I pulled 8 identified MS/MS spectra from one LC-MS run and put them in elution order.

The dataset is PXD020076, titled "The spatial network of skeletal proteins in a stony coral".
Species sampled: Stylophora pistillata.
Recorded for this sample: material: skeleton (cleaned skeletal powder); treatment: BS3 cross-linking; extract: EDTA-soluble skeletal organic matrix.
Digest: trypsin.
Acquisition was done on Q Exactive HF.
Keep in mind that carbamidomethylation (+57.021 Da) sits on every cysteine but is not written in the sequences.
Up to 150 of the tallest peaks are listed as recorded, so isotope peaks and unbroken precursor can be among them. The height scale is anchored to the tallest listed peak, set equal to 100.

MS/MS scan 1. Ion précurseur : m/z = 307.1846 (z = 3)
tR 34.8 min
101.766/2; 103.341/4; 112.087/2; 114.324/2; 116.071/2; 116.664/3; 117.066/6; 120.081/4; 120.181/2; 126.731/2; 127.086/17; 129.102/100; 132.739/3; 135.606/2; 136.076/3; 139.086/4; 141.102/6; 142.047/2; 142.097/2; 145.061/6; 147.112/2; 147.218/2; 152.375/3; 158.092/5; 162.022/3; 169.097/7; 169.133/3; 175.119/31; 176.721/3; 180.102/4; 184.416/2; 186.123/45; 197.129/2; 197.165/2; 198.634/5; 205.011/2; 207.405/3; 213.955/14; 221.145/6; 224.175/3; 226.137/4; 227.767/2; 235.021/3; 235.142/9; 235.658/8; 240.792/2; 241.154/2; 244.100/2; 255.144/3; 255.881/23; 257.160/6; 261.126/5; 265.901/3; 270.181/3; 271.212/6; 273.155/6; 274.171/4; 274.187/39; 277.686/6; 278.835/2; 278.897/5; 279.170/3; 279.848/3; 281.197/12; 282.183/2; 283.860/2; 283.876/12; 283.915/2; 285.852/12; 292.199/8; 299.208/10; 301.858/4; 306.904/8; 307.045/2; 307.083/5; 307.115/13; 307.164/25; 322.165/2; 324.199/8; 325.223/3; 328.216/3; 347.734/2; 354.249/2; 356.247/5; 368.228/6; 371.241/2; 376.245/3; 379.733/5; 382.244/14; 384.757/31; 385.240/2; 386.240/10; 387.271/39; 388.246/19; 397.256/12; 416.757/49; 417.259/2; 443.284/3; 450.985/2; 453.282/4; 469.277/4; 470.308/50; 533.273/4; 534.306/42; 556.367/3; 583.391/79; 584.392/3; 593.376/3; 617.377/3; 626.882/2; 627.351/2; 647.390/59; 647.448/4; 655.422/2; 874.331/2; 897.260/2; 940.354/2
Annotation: immonium R-NH3 = 112.087, a2 = 117.066, b2 = 145.061, y1-NH3 = 158.092, y1 = 175.119, b3-H2O = 255.144, y2-NH3 = 257.160, b3 = 273.155, y2 = 274.187, precursor-CH4SO 3+ = 285.852, y5-CH4SO 2+ = 292.199, internal-GKI = 299.208, y5 2+ = 324.199, y6-CH4SO 2+ = 356.247, b4-H2O = 368.228, y6-NH3 2+ = 379.733, y7-CH4SO 2+ = 384.757, b4 = 386.240, y3 = 387.271, y6 2+ = 388.246, y7 2+ = 416.757, y7 2+ 13C = 417.259, b5-CH4SO = 469.277, y4-CH4SO = 470.308, b5 = 533.273, y4 = 534.306, y5-CH4SO = 583.391, y5-CH4SO 13C = 584.392, y5 = 647.390
ID: SGKIM[Oxidation]IVR, 99%
Modifications: oxidation on M5
Chemical formula: C39H74N12O11S
Monoisotopic mass: 918.5321 Da
Mass error: -0.1 ppm
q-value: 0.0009

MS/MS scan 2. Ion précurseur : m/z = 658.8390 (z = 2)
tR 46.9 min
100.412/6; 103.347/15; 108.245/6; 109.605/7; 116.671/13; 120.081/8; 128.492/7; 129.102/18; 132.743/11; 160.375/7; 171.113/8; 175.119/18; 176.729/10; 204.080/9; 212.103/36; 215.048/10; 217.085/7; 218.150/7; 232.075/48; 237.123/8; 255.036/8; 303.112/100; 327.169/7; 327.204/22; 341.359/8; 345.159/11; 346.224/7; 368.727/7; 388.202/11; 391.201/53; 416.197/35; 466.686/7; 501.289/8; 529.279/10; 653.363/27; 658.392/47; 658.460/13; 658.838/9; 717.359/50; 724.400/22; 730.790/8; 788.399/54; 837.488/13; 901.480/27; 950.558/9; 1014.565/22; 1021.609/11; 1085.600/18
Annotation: y1-H2O = 129.102, a2 = 204.080, b2 = 232.075, b3 = 303.112, internal-PTQ = 327.169, y3-CH4SO = 327.204, internal-CAL = 345.159, a4 = 388.202, y3 = 391.201, b4 = 416.197, a5 = 501.289, b5 = 529.279, y6-CH4SO = 653.363, precursor 2+ = 658.838, y6 = 717.359, y7-CH4SO = 724.400, y7 = 788.399, y8-CH4SO = 837.488, y8 = 901.480, y9 = 1014.565, y10-CH4SO = 1021.609, y10 = 1085.600
ID: ACALIAPTQPM[Oxidation]K, 99%
Modifications: oxidation on M11
Chemical formula: C56H97N15O17S2
Monoisotopic mass: 1315.6628 Da
Mass error: +0.5 ppm
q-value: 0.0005

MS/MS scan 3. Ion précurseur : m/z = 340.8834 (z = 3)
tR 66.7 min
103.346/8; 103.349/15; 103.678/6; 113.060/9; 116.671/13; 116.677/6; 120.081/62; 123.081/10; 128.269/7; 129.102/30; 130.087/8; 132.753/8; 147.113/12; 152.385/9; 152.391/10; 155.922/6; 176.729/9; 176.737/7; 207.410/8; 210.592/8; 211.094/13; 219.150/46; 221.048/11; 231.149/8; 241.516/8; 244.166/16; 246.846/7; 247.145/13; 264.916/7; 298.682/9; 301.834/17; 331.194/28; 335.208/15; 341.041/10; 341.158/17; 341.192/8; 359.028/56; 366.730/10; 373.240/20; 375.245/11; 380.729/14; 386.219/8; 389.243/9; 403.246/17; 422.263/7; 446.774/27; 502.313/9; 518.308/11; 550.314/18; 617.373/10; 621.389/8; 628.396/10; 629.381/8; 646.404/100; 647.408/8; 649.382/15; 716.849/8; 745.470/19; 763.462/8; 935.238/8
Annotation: immonium F = 120.081, y1-H2O = 129.102, y1-NH3 = 130.087, y1 = 147.113, internal-FV-CO = 219.150, y2 = 244.166, internal-FV = 247.145, b5-NH3 2+ = 331.194, precursor-NH3 3+ = 335.208, y6 2+ = 373.240, b3 = 375.245, b6-NH3 2+ = 380.729, b6 2+ = 389.243, internal-VFR = 403.246, y7 2+ = 446.774, internal-VFRV = 502.313, internal-FVFR = 550.314, y5-NH3 = 629.381, y5 = 646.404, y5 13C = 647.408, y6 = 745.470
ID: KFVFRVPK, 98%
Modifications: none
Chemical formula: C51H81N13O9
Monoisotopic mass: 1019.6280 Da
Mass error: +0.3 ppm
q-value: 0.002

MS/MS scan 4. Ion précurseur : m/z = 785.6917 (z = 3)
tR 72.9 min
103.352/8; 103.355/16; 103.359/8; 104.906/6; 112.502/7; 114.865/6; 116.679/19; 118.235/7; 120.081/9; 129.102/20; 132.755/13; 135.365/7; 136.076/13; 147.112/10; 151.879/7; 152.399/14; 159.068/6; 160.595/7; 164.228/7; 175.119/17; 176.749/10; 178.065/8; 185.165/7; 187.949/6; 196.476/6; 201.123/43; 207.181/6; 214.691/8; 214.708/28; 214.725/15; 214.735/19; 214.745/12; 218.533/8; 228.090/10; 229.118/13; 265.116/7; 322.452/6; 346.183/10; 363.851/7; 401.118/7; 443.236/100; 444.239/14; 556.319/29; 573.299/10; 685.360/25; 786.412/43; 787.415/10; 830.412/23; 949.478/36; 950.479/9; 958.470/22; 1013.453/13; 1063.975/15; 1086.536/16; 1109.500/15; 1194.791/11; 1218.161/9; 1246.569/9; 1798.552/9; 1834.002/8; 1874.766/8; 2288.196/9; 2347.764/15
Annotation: immonium Y = 136.076, y1 = 175.119, a2 = 201.123, b2 = 229.118, internal-YT = 265.116, y4 = 346.183, y5 = 443.236, y5 13C = 444.239, y6 = 556.319, b5 = 573.299, y7 = 685.360, b7 = 830.412, y9 = 949.478, y9 13C = 950.479, b8 = 958.470, y17 2+ = 1013.453, y18 2+ = 1063.975, b9 = 1086.536, y10 = 1109.500, b10 = 1246.569
ID: DLTSRWAQQCCYTEIPGGGR, 99%
Modifications: only the fixed ones
Chemical formula: C98H151N31O33S2
Monoisotopic mass: 2354.0532 Da
Mass error: +0.0 ppm
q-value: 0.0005

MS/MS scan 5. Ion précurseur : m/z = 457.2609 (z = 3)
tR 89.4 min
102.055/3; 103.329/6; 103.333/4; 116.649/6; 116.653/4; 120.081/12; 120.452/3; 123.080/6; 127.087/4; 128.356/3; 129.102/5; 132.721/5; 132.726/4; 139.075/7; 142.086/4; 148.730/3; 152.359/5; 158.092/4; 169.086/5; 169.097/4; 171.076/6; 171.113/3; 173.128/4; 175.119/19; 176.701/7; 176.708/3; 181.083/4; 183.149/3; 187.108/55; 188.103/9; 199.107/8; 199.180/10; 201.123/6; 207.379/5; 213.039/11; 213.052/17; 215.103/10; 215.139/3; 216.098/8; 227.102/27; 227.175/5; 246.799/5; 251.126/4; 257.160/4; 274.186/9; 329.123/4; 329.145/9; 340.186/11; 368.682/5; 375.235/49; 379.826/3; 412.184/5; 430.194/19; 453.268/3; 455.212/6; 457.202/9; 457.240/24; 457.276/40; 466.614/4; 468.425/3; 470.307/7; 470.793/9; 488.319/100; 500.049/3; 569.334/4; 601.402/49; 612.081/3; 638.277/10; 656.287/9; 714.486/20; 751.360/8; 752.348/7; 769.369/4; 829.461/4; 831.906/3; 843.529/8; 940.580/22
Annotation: immonium E = 102.055, y1-NH3 = 158.092, internal-TP-CO = 171.113, internal-TV-CO = 173.128, y1 = 175.119, a2 = 187.108, internal-NT-CO = 188.103, internal-TP = 199.107, internal-II-CO = 199.180, internal-TV = 201.123, b2 = 215.103, internal-LT = 215.139, internal-NT = 216.098, internal-PE = 227.102, internal-II = 227.175, y2-NH3 = 257.160, y2 = 274.186, b3 = 329.145, internal-PEI = 340.186, y3 = 375.235, b4-H2O = 412.184, b4 = 430.194, internal-PEII = 453.268, y4-H2O = 470.307, y8 2+ = 470.793, y4 = 488.319, y10-H2O 2+ = 569.334, y5 = 601.402, b6-H2O = 638.277, b6 = 656.287, y6 = 714.486, b7-H2O = 751.360, b7-NH3 = 752.348, b7 = 769.369, y7 = 843.529, y8 = 940.580
ID: DVNTPEIILTVR, 99%
Modifications: none
Chemical formula: C60H104N16O20
Monoisotopic mass: 1368.7613 Da
Mass error: -0.3 ppm
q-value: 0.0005

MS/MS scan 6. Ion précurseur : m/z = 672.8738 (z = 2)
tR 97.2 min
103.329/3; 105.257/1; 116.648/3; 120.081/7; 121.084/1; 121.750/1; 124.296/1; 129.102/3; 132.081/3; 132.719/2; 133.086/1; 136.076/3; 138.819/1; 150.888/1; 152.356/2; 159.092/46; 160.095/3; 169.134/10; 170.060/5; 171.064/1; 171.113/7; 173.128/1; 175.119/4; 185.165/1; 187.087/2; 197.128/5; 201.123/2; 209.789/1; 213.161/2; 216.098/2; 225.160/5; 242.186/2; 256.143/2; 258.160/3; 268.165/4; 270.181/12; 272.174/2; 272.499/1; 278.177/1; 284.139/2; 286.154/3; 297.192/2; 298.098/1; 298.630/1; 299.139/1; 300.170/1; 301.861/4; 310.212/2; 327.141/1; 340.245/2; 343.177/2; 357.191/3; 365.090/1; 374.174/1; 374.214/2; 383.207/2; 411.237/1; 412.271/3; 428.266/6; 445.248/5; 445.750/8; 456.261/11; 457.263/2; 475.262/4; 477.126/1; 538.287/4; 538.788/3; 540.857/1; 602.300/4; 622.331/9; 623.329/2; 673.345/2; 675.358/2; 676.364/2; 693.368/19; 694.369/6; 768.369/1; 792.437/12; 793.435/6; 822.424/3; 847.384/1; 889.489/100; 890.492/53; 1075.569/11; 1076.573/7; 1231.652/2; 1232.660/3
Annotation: immonium F = 120.081, immonium F 13C = 121.084, immonium W = 159.092, immonium W 13C = 160.095, internal-PV-CO = 169.134, b2 = 171.113, y1 = 175.119, internal-PV = 197.128, a3 = 242.186, internal-WP-CO = 256.143, internal-VW-CO = 258.160, internal-PVA = 268.165, b3 = 270.181, internal-WP = 284.139, internal-VW = 286.154, y3-NH3 = 300.170, internal-GVW = 343.177, y4-NH3 = 357.191, y4 = 374.214, internal-VWP = 383.207, a4 = 428.266, y9 2+ = 445.248, b4 = 456.261, b4 13C = 457.263, y5 = 475.262, y10 2+ = 538.287, y10 2+ 13C = 538.788, y6 = 622.331, y6 13C = 623.329, y7-H2O = 675.358, y7-H2O 13C = 676.364, y7 = 693.368, y7 13C = 694.369, y8 = 792.437, y8 13C = 793.435, y9 = 889.489, y9 13C = 890.492, y10 = 1075.569, y10 13C = 1076.573, y12 = 1231.652, y12 13C = 1232.660
ID: IGVWPVAFTGAAR, 99%
Modifications: none
Chemical formula: C64H97N17O15
Monoisotopic mass: 1343.7350 Da
Mass error: -1.5 ppm
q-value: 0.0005

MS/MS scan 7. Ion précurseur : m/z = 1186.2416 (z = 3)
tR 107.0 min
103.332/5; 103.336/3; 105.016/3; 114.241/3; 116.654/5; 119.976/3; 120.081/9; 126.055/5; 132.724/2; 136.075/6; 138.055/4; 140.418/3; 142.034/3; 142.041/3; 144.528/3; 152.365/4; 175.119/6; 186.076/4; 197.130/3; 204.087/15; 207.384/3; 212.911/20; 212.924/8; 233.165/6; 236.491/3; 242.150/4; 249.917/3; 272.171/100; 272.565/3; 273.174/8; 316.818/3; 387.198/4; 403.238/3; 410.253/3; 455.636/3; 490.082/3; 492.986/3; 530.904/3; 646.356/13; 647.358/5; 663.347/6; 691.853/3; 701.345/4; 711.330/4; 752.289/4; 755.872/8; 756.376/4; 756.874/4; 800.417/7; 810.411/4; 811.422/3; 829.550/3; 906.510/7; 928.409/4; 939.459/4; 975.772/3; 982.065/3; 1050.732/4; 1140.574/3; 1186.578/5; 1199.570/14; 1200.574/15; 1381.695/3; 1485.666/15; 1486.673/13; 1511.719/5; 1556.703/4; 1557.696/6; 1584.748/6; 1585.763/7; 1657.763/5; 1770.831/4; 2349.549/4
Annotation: immonium F = 120.081, immonium Y = 136.075, y1 = 175.119, b3 = 242.150, y2 = 272.171, y2 13C = 273.174, y3 = 387.198, y5 = 663.347, y6 = 810.411, y6 13C = 811.422, y7 = 939.459, y9 = 1199.570, y9 13C = 1200.574, y12 = 1485.666, y12 13C = 1486.673, y13 = 1556.703, y13 13C = 1557.696, y14 = 1657.763, y15 = 1770.831
ID: VAAIDKDVGPNAELEYTITAGNDPYEFYIDPR, 90%
Modifications: none
Chemical formula: C160H238N38O54
Monoisotopic mass: 3555.7046 Da
Mass error: -0.4 ppm
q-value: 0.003

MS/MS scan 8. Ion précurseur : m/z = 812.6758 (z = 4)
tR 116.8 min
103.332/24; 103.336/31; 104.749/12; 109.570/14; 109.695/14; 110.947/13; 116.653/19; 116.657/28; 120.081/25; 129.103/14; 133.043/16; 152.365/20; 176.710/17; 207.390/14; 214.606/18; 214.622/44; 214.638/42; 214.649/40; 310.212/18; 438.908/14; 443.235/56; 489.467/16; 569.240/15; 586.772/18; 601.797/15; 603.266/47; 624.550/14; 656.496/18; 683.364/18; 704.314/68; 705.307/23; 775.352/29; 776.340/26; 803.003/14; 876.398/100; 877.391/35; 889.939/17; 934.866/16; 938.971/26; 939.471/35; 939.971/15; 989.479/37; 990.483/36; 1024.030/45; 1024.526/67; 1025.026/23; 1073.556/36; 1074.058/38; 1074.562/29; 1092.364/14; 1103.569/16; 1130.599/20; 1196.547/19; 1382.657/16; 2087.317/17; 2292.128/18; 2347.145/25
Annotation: immonium F = 120.081, immonium C(cam) = 133.043, y4 = 443.235, y5 = 603.266, y6 = 704.314, y7 = 775.352, y8 = 876.398, b17 2+ = 938.971, b17 2+ 13C = 939.471, b17 2+ 13C2 = 939.971, y9 = 989.479, y9 13C = 990.483, b19 2+ = 1024.030, b19 2+ 13C = 1024.526, b19 2+ 13C2 = 1025.026, b20 2+ = 1073.556, b20 2+ 13C = 1074.058, b20 2+ 13C2 = 1074.562, b10 = 1196.547
ID: KYETFQNAVDKPDGLAVLGVLITATCPGNR, 90%
Modifications: only the fixed ones
Chemical formula: C143H231N39O45S
Monoisotopic mass: 3246.6707 Da
Mass error: +1.0 ppm
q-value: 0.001